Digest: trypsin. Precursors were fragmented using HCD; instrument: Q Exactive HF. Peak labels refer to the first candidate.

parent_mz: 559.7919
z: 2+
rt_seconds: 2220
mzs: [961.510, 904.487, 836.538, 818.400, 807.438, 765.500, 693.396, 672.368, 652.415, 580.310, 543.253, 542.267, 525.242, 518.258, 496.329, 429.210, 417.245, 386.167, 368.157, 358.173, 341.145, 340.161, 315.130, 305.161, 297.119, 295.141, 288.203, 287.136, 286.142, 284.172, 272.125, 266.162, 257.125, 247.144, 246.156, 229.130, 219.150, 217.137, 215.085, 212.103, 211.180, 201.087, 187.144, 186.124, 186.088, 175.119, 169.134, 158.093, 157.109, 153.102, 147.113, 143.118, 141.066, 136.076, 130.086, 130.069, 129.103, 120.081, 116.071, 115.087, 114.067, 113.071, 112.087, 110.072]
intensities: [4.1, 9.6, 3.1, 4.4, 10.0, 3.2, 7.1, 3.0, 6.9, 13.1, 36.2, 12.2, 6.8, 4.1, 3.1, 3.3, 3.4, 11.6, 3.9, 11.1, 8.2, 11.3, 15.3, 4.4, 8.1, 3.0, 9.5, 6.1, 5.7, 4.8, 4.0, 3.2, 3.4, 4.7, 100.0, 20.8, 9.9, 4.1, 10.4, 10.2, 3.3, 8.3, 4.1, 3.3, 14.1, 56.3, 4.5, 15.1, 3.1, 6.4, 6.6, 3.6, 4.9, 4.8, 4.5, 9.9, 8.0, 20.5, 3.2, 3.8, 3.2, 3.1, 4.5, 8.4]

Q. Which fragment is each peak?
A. 175.119: y1 +R, 288.203: y2 +L, 417.245: y3 +E, 580.310: y4 +Y, 693.396: y5 +I, 807.438: y6 +N, 904.487: y7 +P, 961.510: y8 +G, 215.085: b2 +(+26.02)-MG, 157.109: y1-H2O, 158.093: y1-NH3, 130.069: a1, 112.087: imm R-NH3, 136.076: imm Y

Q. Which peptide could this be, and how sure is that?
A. (+26.02)-MGPNIYELR
Match confidence: probable

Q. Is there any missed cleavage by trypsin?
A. None present.

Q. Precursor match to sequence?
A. The computed m/z is 559.7868; the error is therefore +9.1 ppm.